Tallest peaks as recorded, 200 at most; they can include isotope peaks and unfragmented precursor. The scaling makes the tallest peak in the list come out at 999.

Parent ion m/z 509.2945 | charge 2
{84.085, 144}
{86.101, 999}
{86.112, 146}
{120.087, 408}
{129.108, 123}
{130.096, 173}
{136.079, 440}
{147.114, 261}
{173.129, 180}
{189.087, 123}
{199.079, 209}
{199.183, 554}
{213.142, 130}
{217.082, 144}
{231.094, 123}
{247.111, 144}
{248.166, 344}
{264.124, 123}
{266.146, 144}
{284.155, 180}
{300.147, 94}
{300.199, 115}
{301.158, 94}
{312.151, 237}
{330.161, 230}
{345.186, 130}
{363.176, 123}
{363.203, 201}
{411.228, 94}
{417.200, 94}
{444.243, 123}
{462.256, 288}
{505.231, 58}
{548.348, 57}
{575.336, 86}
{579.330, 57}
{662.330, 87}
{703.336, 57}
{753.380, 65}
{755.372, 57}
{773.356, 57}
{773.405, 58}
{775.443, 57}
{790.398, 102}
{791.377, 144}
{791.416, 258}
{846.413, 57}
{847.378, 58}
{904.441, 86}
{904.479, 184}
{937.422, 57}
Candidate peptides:
- LLESIVDTK	secure
Chemical formula: C45H80N10O16; Intensity explained: 34%; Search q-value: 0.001; Residues whose order the peaks leave open: E3-S4
Peak labels: y1 at 147.11 | y2 at 248.17 | y3 at 363.18 | y4 at 462.26 | y5 at 575.34 | y7 at 791.42 | y8 at 904.48 | y3-H2O at 345.19 | y4-H2O at 444.24 | y7-H2O at 773.41 | a2 at 199.18 | int LES-H2O at 312.15 | int LES at 330.16

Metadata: Conditions of this sample: organism: Helicobacter pylori. Digestion was done with trypsin.